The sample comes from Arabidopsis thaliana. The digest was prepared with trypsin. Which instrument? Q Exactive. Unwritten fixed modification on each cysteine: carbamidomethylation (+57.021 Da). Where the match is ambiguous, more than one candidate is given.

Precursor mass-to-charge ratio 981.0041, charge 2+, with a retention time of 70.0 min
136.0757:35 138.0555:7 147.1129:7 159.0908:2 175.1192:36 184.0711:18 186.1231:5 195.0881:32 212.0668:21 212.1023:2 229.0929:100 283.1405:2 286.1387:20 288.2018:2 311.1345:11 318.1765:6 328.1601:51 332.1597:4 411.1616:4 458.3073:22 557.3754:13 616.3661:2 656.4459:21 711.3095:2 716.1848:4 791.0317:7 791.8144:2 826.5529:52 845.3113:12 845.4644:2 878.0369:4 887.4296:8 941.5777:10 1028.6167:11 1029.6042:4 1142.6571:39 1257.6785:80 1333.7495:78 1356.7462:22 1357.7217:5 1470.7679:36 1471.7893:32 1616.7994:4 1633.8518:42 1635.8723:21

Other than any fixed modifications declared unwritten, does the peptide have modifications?
No.

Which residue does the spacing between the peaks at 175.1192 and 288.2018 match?
The residue matching the gap of 113.0826 is leucine or isoleucine (L/I), residue mass 113.0841.

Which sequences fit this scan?
NNVYNVDNSDAVVVGIIR (confident)

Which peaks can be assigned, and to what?
ion	m/z
imm. Y	136.0757
y1	175.1192
b2-NH3	212.0668
b2	229.0929
internal-DAV	286.1387
y2	288.2018
b3-NH3	311.1345
b3	328.1601
y4	458.3073
y5	557.3754
y6	656.4459
y8	826.5529
y9	941.5777
y10	1028.6167
y11	1142.6571
y12	1257.6785
y13	1356.7462
y15	1633.8518

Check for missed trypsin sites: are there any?
None.

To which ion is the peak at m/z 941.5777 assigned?
m/z 941.5777 corresponds to y9, i.e. the last 9 residues (DAVVVGIIR), charge 1+.

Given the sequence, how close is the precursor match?
The calculated m/z equals 981.0080; accordingly, the error equals -4.0 ppm.